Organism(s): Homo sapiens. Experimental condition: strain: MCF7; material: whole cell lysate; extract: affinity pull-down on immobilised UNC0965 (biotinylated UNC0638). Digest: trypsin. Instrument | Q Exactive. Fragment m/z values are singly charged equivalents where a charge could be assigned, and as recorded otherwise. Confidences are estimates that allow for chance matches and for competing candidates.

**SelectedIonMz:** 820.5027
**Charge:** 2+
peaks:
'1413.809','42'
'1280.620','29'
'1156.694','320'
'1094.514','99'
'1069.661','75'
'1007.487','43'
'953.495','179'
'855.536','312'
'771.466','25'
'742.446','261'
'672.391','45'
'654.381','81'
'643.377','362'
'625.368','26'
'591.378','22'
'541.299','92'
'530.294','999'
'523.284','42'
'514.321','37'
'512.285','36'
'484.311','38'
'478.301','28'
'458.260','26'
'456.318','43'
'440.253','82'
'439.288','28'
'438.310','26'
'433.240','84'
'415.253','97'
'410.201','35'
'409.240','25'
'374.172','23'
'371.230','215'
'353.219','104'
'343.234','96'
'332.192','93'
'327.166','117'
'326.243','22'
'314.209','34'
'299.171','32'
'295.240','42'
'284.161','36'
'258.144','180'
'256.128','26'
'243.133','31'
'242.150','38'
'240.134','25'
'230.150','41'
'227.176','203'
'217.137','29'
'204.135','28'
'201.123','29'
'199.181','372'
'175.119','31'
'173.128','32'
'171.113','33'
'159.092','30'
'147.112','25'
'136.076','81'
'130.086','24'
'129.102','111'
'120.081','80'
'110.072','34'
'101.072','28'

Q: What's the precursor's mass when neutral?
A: Neutral mass: 1638.991 Da; formula: (m/z − 1.00728) × 2.

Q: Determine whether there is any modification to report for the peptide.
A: None to report.

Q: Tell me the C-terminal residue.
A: Lysine (K)

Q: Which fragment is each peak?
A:
530.29 y6
199.18 a2
643.38 y7
1156.69 y12
855.54 y9
742.45 y8
371.23 b4
227.18 b2
258.14 y3-17
327.17 internal PTGA
129.10 y1-18
353.22 b4-18
415.25 internal ISTL
343.23 a4
332.19 y4
433.24 y5
654.38 b7-18
1069.66 y11
672.39 b7
456.32 a5
484.31 b5
512.29 y6-18
314.21 b3
171.11 internal GI
173.13 internal LS-28
201.12 internal LS
204.14 y2
625.37 y7-18
256.13 internal PTG
147.11 y1
130.09 y1-17
326.24 internal LLV

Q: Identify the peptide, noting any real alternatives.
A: ILSGISTLLVLPTGAGK
Probability correct: 99%